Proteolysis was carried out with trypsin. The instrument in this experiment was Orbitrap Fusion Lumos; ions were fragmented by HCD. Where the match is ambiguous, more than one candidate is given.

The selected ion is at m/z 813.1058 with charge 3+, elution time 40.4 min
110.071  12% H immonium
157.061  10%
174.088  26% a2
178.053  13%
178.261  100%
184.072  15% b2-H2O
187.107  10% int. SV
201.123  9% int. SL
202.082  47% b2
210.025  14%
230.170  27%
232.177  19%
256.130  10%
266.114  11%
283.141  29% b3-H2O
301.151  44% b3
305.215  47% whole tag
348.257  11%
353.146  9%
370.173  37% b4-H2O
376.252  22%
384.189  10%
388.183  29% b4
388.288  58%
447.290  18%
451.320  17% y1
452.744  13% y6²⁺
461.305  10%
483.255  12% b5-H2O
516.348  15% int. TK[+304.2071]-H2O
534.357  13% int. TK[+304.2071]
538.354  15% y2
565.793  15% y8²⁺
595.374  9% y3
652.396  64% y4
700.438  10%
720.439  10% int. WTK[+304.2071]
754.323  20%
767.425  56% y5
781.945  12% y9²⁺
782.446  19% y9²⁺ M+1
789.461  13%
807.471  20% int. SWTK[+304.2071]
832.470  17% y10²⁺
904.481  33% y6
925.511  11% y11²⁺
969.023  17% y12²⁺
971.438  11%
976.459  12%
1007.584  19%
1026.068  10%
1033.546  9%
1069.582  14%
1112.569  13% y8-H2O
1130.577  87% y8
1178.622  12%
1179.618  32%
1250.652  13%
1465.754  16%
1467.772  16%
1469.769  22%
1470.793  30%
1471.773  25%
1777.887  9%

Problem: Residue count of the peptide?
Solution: Residue count: 17.

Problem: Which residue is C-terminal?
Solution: Lysine [K].

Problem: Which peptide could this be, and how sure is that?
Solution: NSVSLSWTK[+304.2071]PEHDGGSK[+304.2071] - 99%

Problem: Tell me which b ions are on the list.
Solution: b2, b3 and b4.

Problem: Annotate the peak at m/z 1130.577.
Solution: m/z 1130.577 corresponds to y8, i.e. the last 8 residues (PEHDGGSK), charge 1+.

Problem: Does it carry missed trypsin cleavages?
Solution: No missed cleavages.